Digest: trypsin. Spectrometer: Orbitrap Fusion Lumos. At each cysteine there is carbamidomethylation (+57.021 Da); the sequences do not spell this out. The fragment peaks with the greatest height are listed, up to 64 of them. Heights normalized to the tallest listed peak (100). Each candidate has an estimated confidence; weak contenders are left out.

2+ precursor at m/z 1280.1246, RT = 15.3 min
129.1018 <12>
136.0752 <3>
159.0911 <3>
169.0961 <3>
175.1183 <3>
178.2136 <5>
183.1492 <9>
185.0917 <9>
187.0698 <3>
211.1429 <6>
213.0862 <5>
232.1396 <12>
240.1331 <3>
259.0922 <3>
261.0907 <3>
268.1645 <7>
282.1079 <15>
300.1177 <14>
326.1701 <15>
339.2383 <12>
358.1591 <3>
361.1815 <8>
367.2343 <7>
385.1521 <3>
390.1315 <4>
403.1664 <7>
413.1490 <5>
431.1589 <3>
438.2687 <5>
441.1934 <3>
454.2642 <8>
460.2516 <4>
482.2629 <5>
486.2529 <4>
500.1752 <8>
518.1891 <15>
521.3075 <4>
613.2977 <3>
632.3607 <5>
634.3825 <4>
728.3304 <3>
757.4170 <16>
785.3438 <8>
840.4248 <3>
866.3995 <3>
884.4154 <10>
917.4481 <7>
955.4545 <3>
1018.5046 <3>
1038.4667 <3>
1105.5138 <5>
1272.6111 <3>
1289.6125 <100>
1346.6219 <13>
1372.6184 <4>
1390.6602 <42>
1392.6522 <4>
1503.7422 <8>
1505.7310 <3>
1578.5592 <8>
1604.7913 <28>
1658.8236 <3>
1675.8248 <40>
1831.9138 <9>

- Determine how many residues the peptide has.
  It has 25 residues.

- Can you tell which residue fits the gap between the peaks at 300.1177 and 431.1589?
  The distance between the peaks is 131.0412, which fits the residue mass of methionine (M), 131.0405.

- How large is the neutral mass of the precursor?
  Subtract 1.00728 from the m/z and multiply the result by 2: 2558.235 Da.

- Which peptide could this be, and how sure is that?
  DPSMSPLGVATLTPSSTCPSLVEGR, 99%

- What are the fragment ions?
  * 175.1183 = y1
* 183.1492 = int PL-CO
* 185.0917 = a2
* 187.0698 = int EG
* 211.1429 = int PL
* 213.0862 = b2
* 232.1396 = y2
* 268.1645 = int PLG
* 282.1079 = b3-H2O
* 300.1177 = b3
* 361.1815 = y3
* 367.2343 = int PLGV
* 403.1664 = a4
* 413.1490 = b4-H2O
* 431.1589 = b4
* 438.2687 = int PLGVA
* 460.2516 = y4
* 500.1752 = b5-H2O
* 518.1891 = b5
* 613.2977 = int PSMSPL
* 728.3304 = b7
* 757.4170 = y7
* 785.3438 = b8
* 866.3995 = b9-H2O
* 884.4154 = b9
* 917.4481 = y8
* 955.4545 = b10
* 1018.5046 = y9
* 1289.6125 = y12
* 1390.6602 = y13
* 1503.7422 = y14
* 1604.7913 = y15
* 1675.8248 = y16
* 1831.9138 = y18

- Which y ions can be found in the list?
  y1, y2, y3, y4, y7, y8, y9, y12, y13, y14, y15, y16 and y18.

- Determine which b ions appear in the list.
  b2, b3, b4, b5, b7, b8, b9 and b10.